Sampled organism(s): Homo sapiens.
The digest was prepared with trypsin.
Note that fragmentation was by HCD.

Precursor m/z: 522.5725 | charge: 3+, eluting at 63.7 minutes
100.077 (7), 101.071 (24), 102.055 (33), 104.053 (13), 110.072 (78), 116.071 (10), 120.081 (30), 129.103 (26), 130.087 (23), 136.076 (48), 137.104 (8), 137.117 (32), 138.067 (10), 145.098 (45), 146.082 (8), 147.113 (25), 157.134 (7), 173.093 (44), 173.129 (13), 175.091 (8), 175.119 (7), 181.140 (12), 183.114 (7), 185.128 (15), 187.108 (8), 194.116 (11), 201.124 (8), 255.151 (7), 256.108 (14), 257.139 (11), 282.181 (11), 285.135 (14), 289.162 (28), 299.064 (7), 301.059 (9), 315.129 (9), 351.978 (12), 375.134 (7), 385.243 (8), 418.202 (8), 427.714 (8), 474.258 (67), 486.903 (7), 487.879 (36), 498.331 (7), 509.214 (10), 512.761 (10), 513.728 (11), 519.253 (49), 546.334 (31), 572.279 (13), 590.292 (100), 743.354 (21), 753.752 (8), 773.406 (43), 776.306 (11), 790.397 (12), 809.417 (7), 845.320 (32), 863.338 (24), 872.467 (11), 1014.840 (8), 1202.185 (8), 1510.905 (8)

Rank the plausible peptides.
HFC(cam)TTESIATENR [secure, 99%]

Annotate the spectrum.
175.119 y1, 289.162 y2, 418.202 y3, 519.253 y4, 590.292 y5, 790.397 y7, 285.135 b2, 776.306 b6, 863.338 b7, 572.279 y5-H2O, 315.129 b5-H2O++, 845.320 b7-H2O, 257.139 a2, 102.055 imm. E, 110.072 imm. H, 120.081 imm. F